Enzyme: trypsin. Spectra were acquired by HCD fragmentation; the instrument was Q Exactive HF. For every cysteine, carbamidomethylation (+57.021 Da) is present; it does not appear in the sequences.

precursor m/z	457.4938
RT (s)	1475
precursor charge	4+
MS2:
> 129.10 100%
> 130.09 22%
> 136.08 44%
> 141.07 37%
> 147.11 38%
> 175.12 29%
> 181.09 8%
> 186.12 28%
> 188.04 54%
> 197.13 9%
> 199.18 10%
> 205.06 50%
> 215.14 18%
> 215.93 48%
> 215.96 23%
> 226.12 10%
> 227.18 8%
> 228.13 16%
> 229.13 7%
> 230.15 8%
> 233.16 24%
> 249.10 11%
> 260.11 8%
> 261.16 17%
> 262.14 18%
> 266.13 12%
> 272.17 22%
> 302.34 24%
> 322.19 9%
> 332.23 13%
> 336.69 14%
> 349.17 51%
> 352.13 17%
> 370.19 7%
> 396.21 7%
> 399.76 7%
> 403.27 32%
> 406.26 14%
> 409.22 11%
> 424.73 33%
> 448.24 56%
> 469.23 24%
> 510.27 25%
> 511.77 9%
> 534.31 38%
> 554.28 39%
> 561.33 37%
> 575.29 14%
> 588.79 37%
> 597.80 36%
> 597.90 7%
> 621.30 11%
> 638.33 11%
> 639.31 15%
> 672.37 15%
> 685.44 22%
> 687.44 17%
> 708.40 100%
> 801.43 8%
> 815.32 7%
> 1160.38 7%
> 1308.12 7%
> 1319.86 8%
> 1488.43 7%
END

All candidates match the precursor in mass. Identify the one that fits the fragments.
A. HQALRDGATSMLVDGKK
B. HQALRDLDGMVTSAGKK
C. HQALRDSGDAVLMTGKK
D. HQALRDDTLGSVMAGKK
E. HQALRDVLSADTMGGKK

Select D (HQALRDDTLGSVMAGKK).

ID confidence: 99%
Marked peaks:
* 147.11 = y1
* 332.23 = y3
* 403.27 = y4
* 534.31 = y5
* 266.13 = b2
* 469.23 = b8 2+
* 554.28 = b10 2+
* 597.80 = b11 2+
* 129.10 = y1-H2O
* 130.09 = y1-NH3
* 249.10 = b2-NH3
* 588.79 = b11-H2O 2+
* 638.33 = b12-H2O 2+
* 260.11 = int. MAG